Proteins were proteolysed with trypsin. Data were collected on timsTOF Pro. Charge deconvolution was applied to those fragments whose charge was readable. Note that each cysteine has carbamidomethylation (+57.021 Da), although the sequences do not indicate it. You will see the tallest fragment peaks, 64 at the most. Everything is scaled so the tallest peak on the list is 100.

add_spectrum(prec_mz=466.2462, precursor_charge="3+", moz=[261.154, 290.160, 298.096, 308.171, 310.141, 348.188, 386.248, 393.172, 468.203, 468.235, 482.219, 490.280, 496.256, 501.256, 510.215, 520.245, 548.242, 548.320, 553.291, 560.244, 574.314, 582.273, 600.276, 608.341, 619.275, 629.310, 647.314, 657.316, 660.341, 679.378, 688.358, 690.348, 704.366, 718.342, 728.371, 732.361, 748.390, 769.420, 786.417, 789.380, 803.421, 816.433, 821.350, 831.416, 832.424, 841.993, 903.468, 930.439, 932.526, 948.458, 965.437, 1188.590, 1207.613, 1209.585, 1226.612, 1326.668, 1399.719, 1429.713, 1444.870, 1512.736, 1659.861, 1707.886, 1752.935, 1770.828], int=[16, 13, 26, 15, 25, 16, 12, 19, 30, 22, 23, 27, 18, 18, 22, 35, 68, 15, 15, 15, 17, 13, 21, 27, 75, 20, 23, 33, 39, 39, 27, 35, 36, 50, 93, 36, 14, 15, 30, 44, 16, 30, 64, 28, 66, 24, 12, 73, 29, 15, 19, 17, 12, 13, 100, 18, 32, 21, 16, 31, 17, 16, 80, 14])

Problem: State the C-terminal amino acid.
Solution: K, lysine.

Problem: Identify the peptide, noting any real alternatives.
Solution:
* AVHCIHAIFSNK, 0.90

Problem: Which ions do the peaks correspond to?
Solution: 261.154: y2; 290.160: b3-18; 308.171: b3; 348.188: y3; 468.203: b4; 482.219: int CIHA; 548.242: int HCIH; 608.341: y5; 679.378: y6; 690.348: a6; 718.342: b6; 789.380: b7; 816.433: y7; 1209.585: y10-17; 1226.612: y10